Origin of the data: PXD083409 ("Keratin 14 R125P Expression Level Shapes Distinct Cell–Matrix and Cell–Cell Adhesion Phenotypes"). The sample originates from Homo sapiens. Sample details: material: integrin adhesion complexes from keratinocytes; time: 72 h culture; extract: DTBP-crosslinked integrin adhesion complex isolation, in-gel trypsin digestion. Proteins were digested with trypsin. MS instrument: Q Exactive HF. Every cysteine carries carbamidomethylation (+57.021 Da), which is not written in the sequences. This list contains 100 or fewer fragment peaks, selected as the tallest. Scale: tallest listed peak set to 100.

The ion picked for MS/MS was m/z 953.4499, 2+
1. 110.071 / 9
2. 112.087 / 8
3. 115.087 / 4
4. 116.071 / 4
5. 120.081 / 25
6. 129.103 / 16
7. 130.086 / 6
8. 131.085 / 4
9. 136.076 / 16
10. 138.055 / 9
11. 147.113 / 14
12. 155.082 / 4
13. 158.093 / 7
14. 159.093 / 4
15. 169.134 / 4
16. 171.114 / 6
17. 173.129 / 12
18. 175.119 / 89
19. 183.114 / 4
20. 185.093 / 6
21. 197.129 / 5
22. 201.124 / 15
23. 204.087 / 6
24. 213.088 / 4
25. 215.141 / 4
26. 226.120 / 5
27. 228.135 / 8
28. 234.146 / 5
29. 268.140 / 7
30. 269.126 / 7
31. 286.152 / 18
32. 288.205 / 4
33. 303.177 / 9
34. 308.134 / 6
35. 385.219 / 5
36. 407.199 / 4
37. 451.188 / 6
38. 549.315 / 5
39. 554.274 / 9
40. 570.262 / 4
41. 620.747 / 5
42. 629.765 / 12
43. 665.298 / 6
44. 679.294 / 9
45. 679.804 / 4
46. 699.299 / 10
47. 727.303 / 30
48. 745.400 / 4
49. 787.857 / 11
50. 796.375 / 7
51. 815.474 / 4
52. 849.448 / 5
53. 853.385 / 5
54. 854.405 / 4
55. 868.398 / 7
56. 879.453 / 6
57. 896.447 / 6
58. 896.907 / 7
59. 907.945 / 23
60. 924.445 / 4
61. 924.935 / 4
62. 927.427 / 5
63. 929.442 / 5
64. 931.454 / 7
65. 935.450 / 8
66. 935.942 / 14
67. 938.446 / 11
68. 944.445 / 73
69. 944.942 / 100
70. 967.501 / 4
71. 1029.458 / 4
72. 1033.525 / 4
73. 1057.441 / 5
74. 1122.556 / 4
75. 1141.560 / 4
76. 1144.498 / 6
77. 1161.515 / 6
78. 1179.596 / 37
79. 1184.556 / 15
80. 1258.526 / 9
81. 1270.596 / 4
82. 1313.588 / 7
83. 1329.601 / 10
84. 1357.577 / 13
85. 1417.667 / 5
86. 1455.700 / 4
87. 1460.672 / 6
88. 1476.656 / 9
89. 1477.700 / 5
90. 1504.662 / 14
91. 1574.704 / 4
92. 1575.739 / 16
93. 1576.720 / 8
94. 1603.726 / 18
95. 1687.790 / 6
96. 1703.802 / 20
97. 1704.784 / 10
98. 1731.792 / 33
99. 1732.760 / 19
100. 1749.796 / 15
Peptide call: LGGSNFEGCISNVFVQR with a sodium ion in place of a proton (+21.982 Da) (unlocalised)
Estimated probability: 0.90
Taxon: Homo sapiens
Measured neutral mass: 1904.885 Da
Annotated peaks:
| m/z | ion |
|---|---|
| 112.087 | imm(R-NH3) |
| 120.081 | imm(F) |
| 158.093 | y(1)-NH3 |
| 171.114 | b(2) |
| 173.129 | internal IS-CO |
| 175.119 | y(1) |
| 183.114 | internal IS-H2O |
| 201.124 | internal IS |
| 228.135 | b(3) |
| 286.152 | y(2)-NH3 |
| 303.177 | y(2) |
| 385.219 | y(3)-NH3 |
| 549.315 | y(4) |
| 727.303 | b(7) |
| 745.400 | y(6)-NH3 |
| 787.857 | y(13)-NH3^2+ |
| 796.375 | y(13)^2+ |
| 849.448 | y(7) |
| 868.398 | y(15)^2+ |
| 896.907 | y(16)^2+ |
| 944.445 | prec-H2O^2+ |
| 944.942 | prec-NH3^2+ |
| 1057.441 | b(10) |
| 1122.556 | y(9) |
| 1179.596 | y(10) |
| 1258.526 | b(12) |
| 1313.588 | y(11)-NH3 |
| 1357.577 | b(13) |
| 1460.672 | y(12)-NH3 |
| 1476.656 | a(14) |
| 1477.700 | y(12) |
| 1504.662 | b(14) |
| 1574.704 | y(13)-NH3 |
| 1603.726 | b(15) |
| 1731.792 | b(16) |